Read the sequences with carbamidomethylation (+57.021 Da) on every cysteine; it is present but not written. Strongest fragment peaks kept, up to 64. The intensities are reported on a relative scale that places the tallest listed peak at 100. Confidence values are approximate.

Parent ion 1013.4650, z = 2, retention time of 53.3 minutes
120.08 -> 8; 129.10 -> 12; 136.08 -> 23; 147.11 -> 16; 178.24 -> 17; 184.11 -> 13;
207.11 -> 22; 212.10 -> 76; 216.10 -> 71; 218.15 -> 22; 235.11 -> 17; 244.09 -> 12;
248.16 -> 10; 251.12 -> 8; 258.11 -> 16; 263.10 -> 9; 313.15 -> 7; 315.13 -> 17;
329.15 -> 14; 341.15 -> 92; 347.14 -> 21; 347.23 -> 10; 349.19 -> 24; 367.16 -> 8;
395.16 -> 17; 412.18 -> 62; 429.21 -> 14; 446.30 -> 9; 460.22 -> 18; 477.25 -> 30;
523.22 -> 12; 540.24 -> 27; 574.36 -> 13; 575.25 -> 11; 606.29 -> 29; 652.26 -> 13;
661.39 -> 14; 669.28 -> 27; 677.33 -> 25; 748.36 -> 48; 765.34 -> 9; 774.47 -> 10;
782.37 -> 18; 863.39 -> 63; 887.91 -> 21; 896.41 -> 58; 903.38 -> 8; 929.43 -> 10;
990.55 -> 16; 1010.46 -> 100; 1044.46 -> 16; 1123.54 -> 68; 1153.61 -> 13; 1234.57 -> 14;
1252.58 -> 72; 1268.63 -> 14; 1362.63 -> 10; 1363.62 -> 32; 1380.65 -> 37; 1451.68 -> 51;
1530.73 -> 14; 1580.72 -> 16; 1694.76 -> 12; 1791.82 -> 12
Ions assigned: 120.08 is immonium F; 129.10 is y1-18; 136.08 is immonium Y; 147.11 is y1; 184.11 is int(PN-28); 207.11 is a2; 212.10 is int(PN); 216.10 is int(NE-28); 218.15 is y2; 235.11 is b2; 244.09 is int(NE); 258.11 is int(QE); 263.10 is int(FN(deam)); 315.13 is int(NEA); 329.15 is int(EAQ); 341.15 is int(PNE); 349.19 is y3; 412.18 is int(PNEA); 460.22 is y4-17; 477.25 is y4; 540.24 is int(PNEAQ); 575.25 is b5; 606.29 is y5; 669.28 is int(PNEAQE); 677.33 is y6; 748.36 is y7; 863.39 is y8; 887.91 is y16-17^2+; 896.41 is y16^2+; 903.38 is b8; 1010.46 is y9; 1123.54 is y10; 1234.57 is y11-18; 1252.58 is y11; 1362.63 is y12-18; 1363.62 is y12-17; 1380.65 is y12; 1451.68 is y13; 1580.72 is y14; 1694.76 is y15; 1791.82 is y16
Top candidate: AYPNEAQELFN(deam)AAEQMAK
Posterior probability: 0.99
PTMs: deamidation on N11; Elemental formula: C88H132N22O31S; Calculated mass: 2024.9150 Da; Explained intensity: 82%; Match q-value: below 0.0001; Stretches of unproven order: A1-Y2

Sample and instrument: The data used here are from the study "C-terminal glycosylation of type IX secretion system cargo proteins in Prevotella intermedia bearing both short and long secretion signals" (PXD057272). This sample is of Prevotella intermedia ATCC 25611 = DSM 20706 origin. Sample details: strain: ATCC 25611; medium: brain-heart infusion and tryptic soy broth with hemin, vitamin K and cysteine; time: 24 h growth. Digestion: trypsin. Instrument: Orbitrap Fusion Lumos (fragmentation by HCD).